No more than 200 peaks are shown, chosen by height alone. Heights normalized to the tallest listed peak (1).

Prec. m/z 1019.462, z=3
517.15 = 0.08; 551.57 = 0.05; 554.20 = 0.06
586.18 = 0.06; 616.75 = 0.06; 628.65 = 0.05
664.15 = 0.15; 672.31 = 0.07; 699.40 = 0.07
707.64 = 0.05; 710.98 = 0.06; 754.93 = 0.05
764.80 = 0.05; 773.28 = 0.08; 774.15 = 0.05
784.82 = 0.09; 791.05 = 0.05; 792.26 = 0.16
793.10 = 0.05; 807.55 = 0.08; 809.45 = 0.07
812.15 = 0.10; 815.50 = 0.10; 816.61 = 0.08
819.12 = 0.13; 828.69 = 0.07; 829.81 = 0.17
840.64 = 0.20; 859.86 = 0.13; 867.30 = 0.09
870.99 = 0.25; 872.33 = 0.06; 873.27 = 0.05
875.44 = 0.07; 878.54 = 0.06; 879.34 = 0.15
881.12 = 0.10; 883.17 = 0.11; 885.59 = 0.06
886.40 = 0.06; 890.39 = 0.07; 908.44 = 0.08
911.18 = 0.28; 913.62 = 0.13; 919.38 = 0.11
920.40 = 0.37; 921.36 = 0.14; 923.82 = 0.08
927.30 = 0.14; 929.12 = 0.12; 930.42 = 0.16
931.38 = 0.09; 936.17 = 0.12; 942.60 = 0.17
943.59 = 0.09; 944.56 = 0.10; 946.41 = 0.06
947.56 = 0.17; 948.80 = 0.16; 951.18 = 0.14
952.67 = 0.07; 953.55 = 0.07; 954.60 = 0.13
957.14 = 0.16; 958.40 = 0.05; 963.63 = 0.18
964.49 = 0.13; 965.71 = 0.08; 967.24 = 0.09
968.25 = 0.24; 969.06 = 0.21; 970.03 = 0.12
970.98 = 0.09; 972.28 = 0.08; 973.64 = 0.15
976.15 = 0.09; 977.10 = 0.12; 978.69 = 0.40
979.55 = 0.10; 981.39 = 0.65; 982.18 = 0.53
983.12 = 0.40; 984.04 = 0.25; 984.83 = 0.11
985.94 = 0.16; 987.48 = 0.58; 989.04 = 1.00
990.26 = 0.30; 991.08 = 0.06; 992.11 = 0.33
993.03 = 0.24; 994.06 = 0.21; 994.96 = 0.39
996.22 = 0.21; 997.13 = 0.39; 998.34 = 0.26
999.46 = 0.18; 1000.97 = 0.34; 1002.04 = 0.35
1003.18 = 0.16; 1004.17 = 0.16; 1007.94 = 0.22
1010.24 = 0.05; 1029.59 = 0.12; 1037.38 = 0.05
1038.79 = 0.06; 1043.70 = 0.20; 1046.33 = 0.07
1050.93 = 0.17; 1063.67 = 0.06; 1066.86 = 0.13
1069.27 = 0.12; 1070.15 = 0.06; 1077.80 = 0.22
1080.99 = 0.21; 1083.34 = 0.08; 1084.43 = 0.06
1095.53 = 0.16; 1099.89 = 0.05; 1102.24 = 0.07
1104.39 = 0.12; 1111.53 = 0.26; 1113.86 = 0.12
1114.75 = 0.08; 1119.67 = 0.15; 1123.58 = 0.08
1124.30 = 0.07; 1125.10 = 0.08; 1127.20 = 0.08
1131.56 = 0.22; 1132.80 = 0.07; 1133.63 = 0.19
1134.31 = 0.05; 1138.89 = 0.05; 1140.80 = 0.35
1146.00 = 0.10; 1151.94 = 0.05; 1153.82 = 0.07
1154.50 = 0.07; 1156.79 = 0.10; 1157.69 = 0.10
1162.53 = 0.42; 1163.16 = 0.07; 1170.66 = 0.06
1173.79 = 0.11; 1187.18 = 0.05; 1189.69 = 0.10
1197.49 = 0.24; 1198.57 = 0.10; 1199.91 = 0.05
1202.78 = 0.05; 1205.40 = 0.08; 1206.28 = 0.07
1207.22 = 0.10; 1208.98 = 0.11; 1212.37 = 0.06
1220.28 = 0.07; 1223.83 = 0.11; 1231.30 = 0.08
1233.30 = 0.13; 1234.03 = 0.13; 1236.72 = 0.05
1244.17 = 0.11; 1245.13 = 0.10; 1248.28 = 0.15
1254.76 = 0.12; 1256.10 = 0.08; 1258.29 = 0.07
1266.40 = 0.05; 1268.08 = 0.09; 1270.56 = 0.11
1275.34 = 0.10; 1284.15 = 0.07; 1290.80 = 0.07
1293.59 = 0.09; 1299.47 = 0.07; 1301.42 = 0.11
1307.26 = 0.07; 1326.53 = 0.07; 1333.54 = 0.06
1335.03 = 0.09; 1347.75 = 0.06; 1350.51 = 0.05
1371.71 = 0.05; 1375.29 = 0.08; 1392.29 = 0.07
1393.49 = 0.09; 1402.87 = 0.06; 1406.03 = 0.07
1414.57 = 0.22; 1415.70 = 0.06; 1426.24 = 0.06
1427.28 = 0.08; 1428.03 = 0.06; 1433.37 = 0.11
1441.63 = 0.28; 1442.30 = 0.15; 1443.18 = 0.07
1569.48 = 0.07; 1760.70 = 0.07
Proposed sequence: DISEFGEAESDIHDLVSEYQQFQDVR
Confidence: confident
Alternatives: nothing close
Mods: none
Chemical formula: C132H194N34O50
Calculated monoisotopic mass: 3055.3683 Da
Explained intensity: 17%
Cleavages seen: 13 of 25
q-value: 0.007
Measured neutral mass: 3055.364 Da
Fragment assignments: 517.15 is y4, 664.15 is y5, 773.28 is b14++, 792.26 is y6, 793.10 is y6 isotope, 829.81 is b15++, 879.34 is b16++, 920.40 is y7, 921.36 is y7 isotope, 978.69 is b18-H2O++ or b9, 981.39 is y25+++, 987.48 is b18++, 1069.27 is b19++, 1162.53 is b11-H2O, 1233.30 is y21++, 1270.56 is b22++, 1293.59 is b12, 1299.47 is y10, 1414.57 is y24++, 1441.63 is b25++

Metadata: Digestion was done with trypsin. For these spectra the fragmentation method was CID. Fragments were measured at unit resolution, so match them within 0.5 m/z.